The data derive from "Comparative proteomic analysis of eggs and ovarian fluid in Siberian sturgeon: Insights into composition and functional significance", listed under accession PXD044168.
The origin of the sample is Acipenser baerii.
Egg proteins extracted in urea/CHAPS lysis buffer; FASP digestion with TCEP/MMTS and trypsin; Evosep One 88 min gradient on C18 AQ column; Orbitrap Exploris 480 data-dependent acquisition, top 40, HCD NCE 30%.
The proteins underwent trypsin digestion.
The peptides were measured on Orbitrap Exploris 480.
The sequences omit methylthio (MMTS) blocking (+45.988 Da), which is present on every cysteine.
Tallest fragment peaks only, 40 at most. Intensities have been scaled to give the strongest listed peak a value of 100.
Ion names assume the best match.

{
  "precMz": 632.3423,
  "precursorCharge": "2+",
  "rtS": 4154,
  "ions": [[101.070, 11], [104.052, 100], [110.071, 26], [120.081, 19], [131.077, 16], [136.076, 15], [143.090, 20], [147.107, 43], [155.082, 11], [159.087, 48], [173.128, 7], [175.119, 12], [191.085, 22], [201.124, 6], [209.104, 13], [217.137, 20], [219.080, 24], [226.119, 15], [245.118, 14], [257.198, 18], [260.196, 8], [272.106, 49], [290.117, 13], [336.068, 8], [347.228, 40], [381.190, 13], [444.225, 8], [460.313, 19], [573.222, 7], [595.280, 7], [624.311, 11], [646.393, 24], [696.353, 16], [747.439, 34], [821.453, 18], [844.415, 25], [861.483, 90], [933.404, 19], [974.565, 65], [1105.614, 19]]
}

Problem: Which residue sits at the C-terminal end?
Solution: Lysine (K).

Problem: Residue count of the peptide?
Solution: 11 residues long.

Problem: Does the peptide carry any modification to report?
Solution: No, there is none to report.

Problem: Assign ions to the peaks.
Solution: 260.196 = y2 +LK, 347.228 = y3 +S, 460.313 = y4 +I, 646.393 = y5 +W, 747.439 = y6 +T, 861.483 = y7 +N, 974.565 = y8 +L, 1105.614 = y9 +M, 290.117 = b3 +ASM, 272.106 = b3-H2O, 173.128 = internal IS-CO, 191.085 = internal SM-CO, 201.124 = internal IS, 219.080 = internal SM, 104.052 = imm M

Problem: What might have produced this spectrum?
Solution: ASMLNTWISLK
P(correct): 99%

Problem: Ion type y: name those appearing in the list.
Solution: y2, y3, y4, y5, y6, y7, y8 and y9.

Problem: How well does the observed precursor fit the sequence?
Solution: Calc. m/z 632.3419, error +0.6 ppm.